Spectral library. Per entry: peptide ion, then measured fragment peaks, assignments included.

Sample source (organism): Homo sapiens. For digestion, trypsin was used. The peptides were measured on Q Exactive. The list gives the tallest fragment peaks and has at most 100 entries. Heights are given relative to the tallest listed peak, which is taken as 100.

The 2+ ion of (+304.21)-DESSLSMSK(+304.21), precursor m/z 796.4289
364.864;5 420.240;16 [b1] 451.316;7 [y1] 538.351;8 [y2] 549.282;7 [b2]
666.745;7 669.392;11 [y3] 723.345;12 [b4] 756.418;16 [y4] 836.431;14 [b5]
869.902;10 878.433;12 1043.566;15 [y7] 1074.417;22 1253.091;21
1281.309;16 1430.707;94 1435.721;100
Confidence in the match: near certain

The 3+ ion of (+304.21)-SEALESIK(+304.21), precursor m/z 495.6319
392.246;3 [b1] 451.320;100 [y1] 459.369;7 521.288;17 [b2] 556.422;6
564.331;4 [a3] 564.403;13 [y2] 574.315;3 [b3-H2O] 592.325;70 [b3] 651.442;22
677.413;5 [a4] 705.409;40 [b4] 832.471;8 834.452;10 [b5] 903.472;23 [b6-H2O]
921.483;7 [b6]
Confidence in the match: near certain

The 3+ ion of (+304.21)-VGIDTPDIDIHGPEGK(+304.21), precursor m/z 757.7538
305.214;4 [tag ion] 348.254;2 376.290;3 [a1] 404.282;12 [b1] 421.181;2 [int. HGPE]
441.197;13 [int. PDID] 451.319;6 [y1] 461.303;2 [b2] 464.762;4 [y6++] 508.340;16 [y2]
521.303;2 [y7++] 542.244;1 574.385;6 [b3] 613.518;2 619.372;2 [y3-H2O]
637.382;3 [y3] 689.413;26 [b4] 734.435;47 [y4] 740.901;6 [b11++] 791.457;100 [y5]
853.473;3 928.517;15 [y6] 1002.541;23 [b7] 1230.651;77 [b9] 1343.734;41 [b10]
Confidence in the match: near certain